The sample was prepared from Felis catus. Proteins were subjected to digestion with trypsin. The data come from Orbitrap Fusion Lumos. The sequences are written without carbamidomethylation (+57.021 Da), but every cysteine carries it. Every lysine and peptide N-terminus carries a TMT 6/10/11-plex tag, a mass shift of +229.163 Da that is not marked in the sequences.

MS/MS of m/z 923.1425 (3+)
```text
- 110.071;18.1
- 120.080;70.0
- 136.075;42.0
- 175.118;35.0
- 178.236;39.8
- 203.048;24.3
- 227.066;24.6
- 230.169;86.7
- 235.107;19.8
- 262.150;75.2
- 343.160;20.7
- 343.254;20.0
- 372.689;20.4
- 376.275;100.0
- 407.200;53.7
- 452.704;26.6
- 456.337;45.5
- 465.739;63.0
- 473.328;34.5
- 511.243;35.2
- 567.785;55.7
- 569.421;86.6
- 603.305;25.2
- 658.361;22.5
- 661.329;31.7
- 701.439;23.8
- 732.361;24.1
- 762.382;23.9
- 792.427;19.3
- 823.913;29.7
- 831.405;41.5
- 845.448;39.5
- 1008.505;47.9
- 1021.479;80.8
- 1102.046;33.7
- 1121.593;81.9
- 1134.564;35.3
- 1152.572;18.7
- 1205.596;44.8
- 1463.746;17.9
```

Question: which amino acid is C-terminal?
Arginine (R)

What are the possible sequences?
{"DGSTATCVLAVDNILYIANLGDSR": "very high, 99%"}

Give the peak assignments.
imm(Y) at 136.075, y1 at 175.118, tag ion at 230.169, y2 at 262.150, internal DNI at 343.160, b5 at 661.329, y7 at 732.361, b6 at 762.382, y8 at 845.448, y9 at 1008.505, b8 at 1021.479, y10 at 1121.593, b9 at 1134.564, b10 at 1205.596, y13 at 1463.746

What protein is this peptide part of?
PPM-type phosphatase domain-containing protein (ILKAP, A0ABI7WYL4), residues 288 to 311.

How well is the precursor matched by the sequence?
m/z (calc) = 923.1426; error = -0.2 ppm.

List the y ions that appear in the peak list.
y1, y2, y7, y8, y9, y10 and y13.